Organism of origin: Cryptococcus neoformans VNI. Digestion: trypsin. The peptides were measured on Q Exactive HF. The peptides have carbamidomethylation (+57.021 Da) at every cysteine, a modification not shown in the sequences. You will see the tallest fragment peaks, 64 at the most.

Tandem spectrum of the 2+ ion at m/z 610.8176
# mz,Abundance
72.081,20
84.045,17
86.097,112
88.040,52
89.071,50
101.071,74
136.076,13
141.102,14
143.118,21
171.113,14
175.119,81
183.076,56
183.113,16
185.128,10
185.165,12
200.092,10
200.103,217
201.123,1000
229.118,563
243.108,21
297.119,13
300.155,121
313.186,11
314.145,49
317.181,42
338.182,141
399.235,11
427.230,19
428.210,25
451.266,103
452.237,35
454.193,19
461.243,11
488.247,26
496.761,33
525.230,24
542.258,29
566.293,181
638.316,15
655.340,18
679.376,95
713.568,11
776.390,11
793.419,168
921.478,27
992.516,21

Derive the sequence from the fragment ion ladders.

From precursor m/z 610.8176 and charge 2+, the neutral mass comes to 1219.621 Da.

In the y series, reading runs from the C-terminus and begins at water plus a proton (19.018):
y1 175.119: +156.101 = R
y2 338.182: +163.063 = Y
y3 451.266: +113.084 = L/I
y4 566.293: +115.027 = D
y5 679.376: +113.083 = L/I
y6 793.419: +114.043 = N
y7 921.478: +128.059 = Q
y8 992.516: +71.038 = A
End of the y ladder to MH+: 228.11 = a mass that would fit D + L/I, or E + V, or M + P

The b ladder begins at 1.007 (a proton) and is read from the N-terminus:
b2 229.118: +228.111 = a mass that would fit D + L/I, or E + V, or M + P
b3 300.155: +71.037 = A
b4 428.210: +128.055 = Q
b5 542.258: +114.048 = N
b6 655.340: +113.082 = L/I

Sequence with mass gaps: [gap 228.111]AQNLDLYR. Leu and Ile weigh the same, so both are written L.

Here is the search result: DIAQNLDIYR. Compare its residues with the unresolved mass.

DI accounts for the 228.111 gap (calc. 228.111).
Peptide mass: 1219.620 Da (calculated).

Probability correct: 0.99
Matched peaks: 175.119 (y1); 338.182 (y2); 451.266 (y3); 566.293 (y4); 679.376 (y5); 793.419 (y6); 921.478 (y7); 461.243 (y7++); 992.516 (y8); 496.761 (y8++); 229.118 (b2); 300.155 (b3); 428.210 (b4); 542.258 (b5); 655.340 (b6); 776.390 (y6-NH3); 452.237 (y7-H2O++); 488.247 (y8-NH3++); 525.230 (b5-NH3); 638.316 (b6-NH3); 88.040 (a1); 201.123 (a2); 185.128 (internal IA); 200.103 (internal AQ); 243.108 (internal QN); 313.186 (internal IAQ); 314.145 (internal AQN); 427.230 (internal IAQN); 84.045 (immonium Q-NH3); 86.097 (immonium L/I); 101.071 (immonium Q); 136.076 (immonium Y)